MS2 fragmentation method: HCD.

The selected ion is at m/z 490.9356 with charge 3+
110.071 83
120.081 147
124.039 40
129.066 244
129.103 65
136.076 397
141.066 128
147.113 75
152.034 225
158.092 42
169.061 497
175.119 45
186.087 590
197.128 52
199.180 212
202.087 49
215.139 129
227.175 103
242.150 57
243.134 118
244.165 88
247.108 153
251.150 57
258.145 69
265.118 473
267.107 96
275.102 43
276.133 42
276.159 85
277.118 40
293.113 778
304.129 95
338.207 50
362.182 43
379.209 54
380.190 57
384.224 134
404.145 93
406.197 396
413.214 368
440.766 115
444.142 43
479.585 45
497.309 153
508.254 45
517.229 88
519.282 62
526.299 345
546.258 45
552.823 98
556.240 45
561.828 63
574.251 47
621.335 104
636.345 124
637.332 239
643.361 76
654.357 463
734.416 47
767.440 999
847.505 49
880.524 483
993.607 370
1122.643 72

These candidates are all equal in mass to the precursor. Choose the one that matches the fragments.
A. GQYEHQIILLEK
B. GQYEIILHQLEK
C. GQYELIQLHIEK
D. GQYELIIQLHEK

D, i.e. GQYELIIQLHEK. Matched b and y ion counts: 8 for A, 13 for B, 13 for C and 15 for D.

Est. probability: 99%
Assignments: 147.113 is y1 | 276.159 is y2 | 413.214 is y3 | 526.299 is y4 | 654.357 is y5 | 767.440 is y6 | 384.224 is y6 2+ | 880.524 is y7 | 440.766 is y7 2+ | 993.607 is y8 | 497.309 is y8 2+ | 1122.643 is y9 | 561.828 is y9 2+ | 643.361 is y10 2+ | 186.087 is b2 | 129.103 is y1-H2O | 258.145 is y2-H2O | 636.345 is y5-H2O | 637.332 is y5-NH3 | 552.823 is y9-H2O 2+ | 169.061 is b2-NH3 | 574.251 is b5-NH3 | 158.092 is a2 | 199.180 is int LI-CO | 215.139 is int EL-CO | 227.175 is int LI | 242.150 is int IQ | 243.134 is int EL | 251.150 is int LH | 265.118 is int YE-CO | 267.107 is int HE | 275.102 is int YE-H2O | 293.113 is int YE | 362.182 is int LHE-H2O | 379.209 is int QLH | 380.190 is int LHE | 406.197 is int YEL | 508.254 is int QLHE | 519.282 is int YELI | 110.071 is Imm-H | 136.076 is Imm-Y